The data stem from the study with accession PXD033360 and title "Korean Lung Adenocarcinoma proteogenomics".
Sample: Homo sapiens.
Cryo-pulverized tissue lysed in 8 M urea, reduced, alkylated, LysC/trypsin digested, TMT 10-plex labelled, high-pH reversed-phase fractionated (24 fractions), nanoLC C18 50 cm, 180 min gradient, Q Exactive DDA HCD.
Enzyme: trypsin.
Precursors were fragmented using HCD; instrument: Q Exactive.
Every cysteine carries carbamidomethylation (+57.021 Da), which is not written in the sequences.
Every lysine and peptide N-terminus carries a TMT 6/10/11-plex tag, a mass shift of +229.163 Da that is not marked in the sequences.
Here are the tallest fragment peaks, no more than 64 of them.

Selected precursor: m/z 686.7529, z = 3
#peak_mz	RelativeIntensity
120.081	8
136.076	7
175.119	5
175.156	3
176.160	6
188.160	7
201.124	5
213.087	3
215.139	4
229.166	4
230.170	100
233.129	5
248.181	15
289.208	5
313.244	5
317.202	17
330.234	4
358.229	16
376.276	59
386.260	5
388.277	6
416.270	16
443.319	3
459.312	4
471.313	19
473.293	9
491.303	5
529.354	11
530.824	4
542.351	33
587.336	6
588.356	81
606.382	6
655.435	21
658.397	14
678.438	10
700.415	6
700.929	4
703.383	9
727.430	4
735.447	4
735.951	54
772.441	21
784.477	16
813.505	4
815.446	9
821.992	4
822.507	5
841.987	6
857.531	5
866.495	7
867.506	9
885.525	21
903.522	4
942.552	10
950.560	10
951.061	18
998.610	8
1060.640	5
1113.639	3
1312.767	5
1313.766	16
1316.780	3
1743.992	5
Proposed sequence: SVLENLIKDPDK
Estimated probability: 0.99
Alternative assignments: none close
Molecular formula: C84[13C]12H163N18[15N]3O27; Matched intensity: 63%; Source protein: Unconventional myosin-Vb (MYO5B, Q9ULV0); Protein positions: 727-738; Taxon: Homo sapiens; Precursor neutral mass: 2057.237 Da; Residues whose order the peaks leave open: none
Assignments:
m/z 213.087: internal DP
m/z 230.170: intact tag
m/z 289.208: a1
m/z 317.202: b1
m/z 376.276: y1
m/z 388.277: a2
m/z 416.270: b2
m/z 473.293: y2-H2O
m/z 491.303: y2
m/z 529.354: b3
m/z 530.824: y5++
m/z 588.356: y3
m/z 658.397: b4
m/z 678.438: b8++
m/z 700.929: y8++
m/z 703.383: y4
m/z 727.430: b9-NH3++
m/z 735.951: b9++
m/z 772.441: b5
m/z 784.477: b10++
m/z 821.992: y10++
m/z 841.987: b11++
m/z 857.531: a6
m/z 867.506: b6-H2O
m/z 885.525: b6
m/z 998.610: b7
m/z 1060.640: y5